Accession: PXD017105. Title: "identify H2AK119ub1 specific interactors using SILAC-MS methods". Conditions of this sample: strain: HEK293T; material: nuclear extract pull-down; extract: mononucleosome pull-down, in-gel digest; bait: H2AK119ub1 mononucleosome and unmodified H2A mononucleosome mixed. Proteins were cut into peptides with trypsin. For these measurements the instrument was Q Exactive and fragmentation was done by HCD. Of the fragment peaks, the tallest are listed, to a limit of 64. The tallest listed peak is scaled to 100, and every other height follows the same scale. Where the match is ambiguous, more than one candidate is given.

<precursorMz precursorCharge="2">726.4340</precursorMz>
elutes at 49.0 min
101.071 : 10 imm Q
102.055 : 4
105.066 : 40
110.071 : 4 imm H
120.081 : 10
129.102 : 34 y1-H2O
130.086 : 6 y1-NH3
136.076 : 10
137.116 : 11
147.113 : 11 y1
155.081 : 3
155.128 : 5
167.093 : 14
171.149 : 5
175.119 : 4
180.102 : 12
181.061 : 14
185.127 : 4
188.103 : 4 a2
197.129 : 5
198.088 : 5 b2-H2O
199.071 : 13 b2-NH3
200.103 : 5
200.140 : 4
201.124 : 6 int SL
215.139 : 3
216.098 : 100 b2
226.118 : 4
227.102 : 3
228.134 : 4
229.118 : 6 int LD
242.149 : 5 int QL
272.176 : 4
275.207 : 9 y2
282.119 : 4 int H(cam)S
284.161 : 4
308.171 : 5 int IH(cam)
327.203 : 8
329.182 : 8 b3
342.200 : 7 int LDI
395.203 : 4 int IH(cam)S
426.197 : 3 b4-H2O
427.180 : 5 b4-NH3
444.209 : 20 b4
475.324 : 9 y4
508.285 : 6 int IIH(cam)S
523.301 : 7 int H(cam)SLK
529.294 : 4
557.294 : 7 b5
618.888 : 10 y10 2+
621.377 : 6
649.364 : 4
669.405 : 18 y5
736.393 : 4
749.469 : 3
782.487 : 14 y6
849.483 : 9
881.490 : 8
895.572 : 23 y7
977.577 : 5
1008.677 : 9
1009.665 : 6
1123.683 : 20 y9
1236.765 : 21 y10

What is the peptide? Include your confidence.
{"SQLDIIIH(cam)SLKK": "strong"}

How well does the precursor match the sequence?
theoretical_mz=726.4327; error=+1.8 ppm.

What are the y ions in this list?
y1, y2, y4, y5, y6, y7, y9 and y10.

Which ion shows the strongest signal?
The peak at m/z 216.098 is b2: the first 2 residues (SQ), charge 1+.